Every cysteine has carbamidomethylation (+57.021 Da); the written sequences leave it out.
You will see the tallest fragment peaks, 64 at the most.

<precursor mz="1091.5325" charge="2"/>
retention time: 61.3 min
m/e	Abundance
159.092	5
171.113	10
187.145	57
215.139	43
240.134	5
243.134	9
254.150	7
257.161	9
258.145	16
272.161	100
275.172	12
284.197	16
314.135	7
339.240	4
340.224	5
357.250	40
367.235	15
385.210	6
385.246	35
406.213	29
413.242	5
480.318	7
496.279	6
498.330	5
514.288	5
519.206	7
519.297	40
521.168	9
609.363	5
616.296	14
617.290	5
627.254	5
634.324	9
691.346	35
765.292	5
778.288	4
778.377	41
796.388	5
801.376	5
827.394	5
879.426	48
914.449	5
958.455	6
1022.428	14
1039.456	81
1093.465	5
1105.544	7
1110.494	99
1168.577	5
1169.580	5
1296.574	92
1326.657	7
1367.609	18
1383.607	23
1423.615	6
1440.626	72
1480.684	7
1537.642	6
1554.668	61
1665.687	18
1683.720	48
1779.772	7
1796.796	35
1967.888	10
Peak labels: y_7 796.388 | y_13 1296.574 | y_14 1367.609 | y_15 1480.684 | b_4 385.210 | y_7-H2O 778.377
Peptide candidates:
- LAAEIGFLAGGAGEEATEQYGK	about even, 60%
- something else	about even, 40%
Likely interfering peptide: LANEADKESPLPENAEGFSKEPIEVEPLPTDVLNAPQDEK/4 at m/z 1090.79, with y_5 616.296 | y_7 801.376 | b_9 958.455 | y_12 1326.657

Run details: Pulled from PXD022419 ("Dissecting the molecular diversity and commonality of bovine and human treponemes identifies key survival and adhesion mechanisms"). Experimental condition: organism: Treponema phagedenis; material: cell pellet. Protein digestion was performed with trypsin. Note that the instrument was Q Exactive.